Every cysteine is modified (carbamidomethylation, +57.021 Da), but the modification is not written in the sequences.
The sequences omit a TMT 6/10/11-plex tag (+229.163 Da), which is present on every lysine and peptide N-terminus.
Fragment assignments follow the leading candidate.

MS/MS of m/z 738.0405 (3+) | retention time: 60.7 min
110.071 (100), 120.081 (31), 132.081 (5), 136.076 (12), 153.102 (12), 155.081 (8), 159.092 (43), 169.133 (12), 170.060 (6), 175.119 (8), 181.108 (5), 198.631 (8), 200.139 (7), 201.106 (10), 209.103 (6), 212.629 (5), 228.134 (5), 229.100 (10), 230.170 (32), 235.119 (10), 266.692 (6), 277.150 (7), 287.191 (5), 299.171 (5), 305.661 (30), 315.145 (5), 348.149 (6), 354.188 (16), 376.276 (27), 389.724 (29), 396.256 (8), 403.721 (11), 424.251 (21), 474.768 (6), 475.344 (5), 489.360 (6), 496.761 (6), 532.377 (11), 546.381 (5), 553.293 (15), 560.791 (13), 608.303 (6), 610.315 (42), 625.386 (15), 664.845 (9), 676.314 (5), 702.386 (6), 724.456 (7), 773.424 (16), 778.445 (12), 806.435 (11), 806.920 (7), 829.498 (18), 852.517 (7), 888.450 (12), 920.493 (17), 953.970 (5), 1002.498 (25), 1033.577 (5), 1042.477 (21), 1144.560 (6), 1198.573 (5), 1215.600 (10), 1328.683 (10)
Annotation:
- immonium H, 110.07
- immonium F, 120.08
- y1, 175.12
- whole tag, 230.17
- b4, 702.39
- b5, 773.42
- b6, 920.49
- b7, 1033.58
- y8, 1042.48
Candidate peptides:
- EELTAFLHPEEFPHMR [probable]
Modifications: only the fixed ones
Calculated monoisotopic mass: 2211.0986 Da
Precursor mass error: +0.5 ppm
Share of listed intensity explained: 28%
Bond coverage: 6 of 15
Taxon: Mus musculus
Residues the ladder does not order: E1-T4, P9-M15

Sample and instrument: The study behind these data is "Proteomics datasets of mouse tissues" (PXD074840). Taxonomy: Mus musculus. Sample conditions: strain: C57BL/6N; sex: male and female mixed in TMT set. The protease used was trypsin. Fragmentation by HCD; spectra measured on Orbitrap Exploris 240.